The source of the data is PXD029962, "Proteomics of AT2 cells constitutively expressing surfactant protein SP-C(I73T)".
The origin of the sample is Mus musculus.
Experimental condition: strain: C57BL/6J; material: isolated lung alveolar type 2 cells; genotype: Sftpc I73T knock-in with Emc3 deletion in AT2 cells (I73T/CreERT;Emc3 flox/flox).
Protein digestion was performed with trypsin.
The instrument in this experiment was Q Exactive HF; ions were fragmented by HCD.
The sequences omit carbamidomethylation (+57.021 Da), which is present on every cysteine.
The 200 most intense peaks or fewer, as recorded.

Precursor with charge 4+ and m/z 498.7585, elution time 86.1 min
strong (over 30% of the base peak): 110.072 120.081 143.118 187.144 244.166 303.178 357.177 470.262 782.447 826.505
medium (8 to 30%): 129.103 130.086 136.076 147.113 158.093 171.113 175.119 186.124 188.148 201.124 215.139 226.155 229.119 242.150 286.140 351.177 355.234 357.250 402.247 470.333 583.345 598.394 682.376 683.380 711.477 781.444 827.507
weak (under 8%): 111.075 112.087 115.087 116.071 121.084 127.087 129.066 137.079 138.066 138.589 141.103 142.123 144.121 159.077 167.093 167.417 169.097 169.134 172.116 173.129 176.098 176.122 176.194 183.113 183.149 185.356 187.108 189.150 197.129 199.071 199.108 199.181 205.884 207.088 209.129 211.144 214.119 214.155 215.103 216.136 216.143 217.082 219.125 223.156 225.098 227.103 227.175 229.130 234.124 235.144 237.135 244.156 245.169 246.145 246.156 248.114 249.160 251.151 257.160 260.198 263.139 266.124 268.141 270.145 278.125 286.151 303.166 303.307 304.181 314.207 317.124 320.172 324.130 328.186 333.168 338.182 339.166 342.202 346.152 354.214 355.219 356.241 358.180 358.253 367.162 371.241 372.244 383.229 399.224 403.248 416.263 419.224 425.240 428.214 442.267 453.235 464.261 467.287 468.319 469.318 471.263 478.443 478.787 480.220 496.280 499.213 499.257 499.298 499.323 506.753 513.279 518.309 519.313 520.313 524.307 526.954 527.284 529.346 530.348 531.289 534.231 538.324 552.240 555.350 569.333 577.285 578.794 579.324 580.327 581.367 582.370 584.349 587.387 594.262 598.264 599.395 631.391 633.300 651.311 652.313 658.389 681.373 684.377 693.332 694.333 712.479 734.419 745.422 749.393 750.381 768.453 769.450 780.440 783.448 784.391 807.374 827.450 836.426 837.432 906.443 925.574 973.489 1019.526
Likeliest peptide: NVHINDNVLHSAFEVGAR
Est. probability: 99%
Also possible: -
Bonds covered: 14 of 17 | Source protein: GDP-L-fucose synthase (Gfus, P23591) | Measured neutral mass: 1991.005 Da
Fragment ions: y1 = 175.119 | y2 = 246.156 | y3 = 303.178 | y4 = 402.247 | y5 = 531.289 | y7 = 749.393 | y8 = 836.426 | y9 = 973.489 | b2 = 214.119 | b3 = 351.177 | b4 = 464.261 | b6 = 693.332 | b7 = 807.374 | b8 = 906.443 | b9 = 1019.526 | b10^2 = 578.794 | y1-NH3 = 158.093 | y2-NH3 = 229.130 | y3-NH3 = 286.151 | y5-H2O = 513.279 | b3-H2O = 333.168 | a2 = 186.124 | Imm-H = 110.072 | Imm-R-NH3 = 112.087 | Imm-F = 120.081 | Imm-H M+1 = 111.075 | Imm-F M+1 = 121.084 | y1 M+1 = 176.122 | y3 M+1 = 304.181 | y4 M+1 = 403.248 | b6 M+1 = 694.333 | y8 M+1 = 837.432
Probably mixed in: AVDLQILPK, charge 2, m/z 498.81; its peaks: y1 = 147.113 | b2 = 171.113 | y2 = 244.166 | b3 = 286.140 | y3 = 357.250 | b4 = 399.224 | y4 = 470.333 | b5 = 527.284 | y5 = 598.394 | y6 = 711.477 | y7 = 826.505 | y8 = 925.574